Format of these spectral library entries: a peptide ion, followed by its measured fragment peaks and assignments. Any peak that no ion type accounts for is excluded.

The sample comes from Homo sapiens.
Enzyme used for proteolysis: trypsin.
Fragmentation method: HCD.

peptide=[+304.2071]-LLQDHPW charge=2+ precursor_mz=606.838
[302.149,100] [y_2+]
[774.465,83] [b_4+]
[418.297,32] [b_1+]
[911.524,27] [b_5+]
[531.381,23] [b_2+]
[883.529,18] [a_5+]
[205.097,17] [y_1+]
[659.439,16] [b_3+]
[456.266,13] [b_5++]
[305.213,11] [cleaved tag]
[390.303,9] [a_1+]
[225.098,8] [int. DH-CO]
[235.118,6] [int. HP]
[421.197,5] [y_3-H2O+]
[439.207,4] [y_3+]
[893.513,4] [b_5-H2O+]
[253.092,3] [int. DH]
[504.793,3] [b_6++]
[597.831,3] [precursor-H2O++]
[631.444,3] [a_3+]
[494.234,3] [int. LQDH]
[357.176,2] [int. LQD]
[244.092,2] [int. QD]
Probability correct: 0.98

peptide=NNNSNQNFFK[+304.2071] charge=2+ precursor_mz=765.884
[598.387,100] [y_2+]
[451.318,90] [y_1+]
[745.454,56] [y_3+]
[859.497,46] [y_4+]
[229.093,43] [b_2+]
[212.066,30] [b_2-NH3+]
[326.109,20] [b_3-NH3+]
[184.071,20] [int. NS-H2O]
[970.528,15] [y_5-NH3+]
[120.080,13] [imm F]
[343.135,12] [b_3+]
[305.213,12] [cleaved tag]
[987.555,12] [y_5+]
[1101.598,12] [y_6+]
[1188.632,11] [y_7+]
[430.167,9] [b_4+]
[243.108,9] [int. NQ]
[842.470,9] [y_4-NH3+]
[202.082,9] [int. NS]
[413.140,8] [b_4-NH3+]
[298.114,7] [int. NNS-H2O]
[201.098,6] [a_2+]
[655.240,6] [b_6-NH3+]
[316.125,5] [int. NNS]
[211.082,5] [b_2-H2O+]
[527.182,5] [b_5-NH3+]
[1171.605,5] [y_7-NH3+]
[544.209,5] [b_5+]
[672.269,5] [b_6+]
[444.182,4] [int. NSNQ]
[412.157,4] [b_4-H2O+]
Probability correct: 0.99